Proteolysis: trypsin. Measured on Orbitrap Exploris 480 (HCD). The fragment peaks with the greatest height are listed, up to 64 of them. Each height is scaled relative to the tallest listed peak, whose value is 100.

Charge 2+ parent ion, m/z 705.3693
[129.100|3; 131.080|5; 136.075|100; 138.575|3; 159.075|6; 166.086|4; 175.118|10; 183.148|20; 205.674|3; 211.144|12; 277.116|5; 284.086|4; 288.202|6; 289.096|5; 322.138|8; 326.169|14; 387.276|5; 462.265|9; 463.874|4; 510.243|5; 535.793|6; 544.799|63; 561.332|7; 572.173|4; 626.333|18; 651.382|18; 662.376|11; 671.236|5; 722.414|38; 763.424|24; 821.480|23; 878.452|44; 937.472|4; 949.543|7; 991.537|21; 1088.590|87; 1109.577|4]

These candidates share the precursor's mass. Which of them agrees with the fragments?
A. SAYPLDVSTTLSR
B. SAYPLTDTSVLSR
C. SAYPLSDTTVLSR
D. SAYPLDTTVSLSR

D
The counts of b and y ions that match are 9 for A, 10 for B, 8 for C and 12 for D.

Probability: 99%
Assigned peaks: a2 131.080; immonium Y 136.075; b2 159.075; y1 175.118; PL-CO internal 183.148; PL internal 211.144; b3 322.138; PLD internal 326.169; y4 462.265; y10-H2O^2 535.793; y10^2 544.799; y5 561.332; y11^2 626.333; y6 662.376; y7 763.424; y8 878.452; y9 991.537; y10 1088.590